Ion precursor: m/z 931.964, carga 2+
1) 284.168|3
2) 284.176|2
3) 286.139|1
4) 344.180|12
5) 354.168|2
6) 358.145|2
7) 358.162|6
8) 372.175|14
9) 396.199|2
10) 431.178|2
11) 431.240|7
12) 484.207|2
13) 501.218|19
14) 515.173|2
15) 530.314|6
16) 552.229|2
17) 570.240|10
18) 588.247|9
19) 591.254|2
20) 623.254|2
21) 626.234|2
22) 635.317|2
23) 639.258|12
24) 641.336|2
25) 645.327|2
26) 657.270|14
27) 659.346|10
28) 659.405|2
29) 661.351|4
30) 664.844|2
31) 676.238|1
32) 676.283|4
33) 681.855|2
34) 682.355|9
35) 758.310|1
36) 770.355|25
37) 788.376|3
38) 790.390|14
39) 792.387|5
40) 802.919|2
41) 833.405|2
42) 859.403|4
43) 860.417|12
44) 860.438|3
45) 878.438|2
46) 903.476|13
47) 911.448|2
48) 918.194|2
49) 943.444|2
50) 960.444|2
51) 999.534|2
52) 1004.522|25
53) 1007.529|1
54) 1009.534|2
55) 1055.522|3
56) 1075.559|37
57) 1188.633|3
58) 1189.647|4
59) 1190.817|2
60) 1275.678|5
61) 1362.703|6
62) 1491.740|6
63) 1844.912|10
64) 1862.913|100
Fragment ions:
mz,ion
284.168,y2
344.180,a3
354.168,b3-H2O
358.162,internal DLE
372.175,b3
431.240,y3
501.218,b4
530.314,y4
570.240,b5-H2O
588.247,b5
641.336,y5-H2O
657.270,b6-H2O
659.346,y5
681.855,y12²⁺
770.355,b7-H2O
788.376,b7
790.390,y6
802.919,y14²⁺
859.403,b8
860.438,y15²⁺
903.476,y7
960.444,b9
1004.522,y8
1055.522,b10-H2O
1075.559,y9
1188.633,y10
1275.678,y11
1362.703,y12
1491.740,y13
1862.913,precursor
Possible identities:
  (+42.01)-TDLESSLATIMEVFHK 99%
PTMs: acetylation on the N-terminus
Chemical formula: C82H131N19O28S
Monoisotopic mass: 1861.9132 Da
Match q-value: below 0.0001
Residues the ladder does not order: H15-K16

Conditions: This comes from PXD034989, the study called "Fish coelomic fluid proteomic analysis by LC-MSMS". The protease here was trypsin. Mass spectrometer used: timsTOF Pro.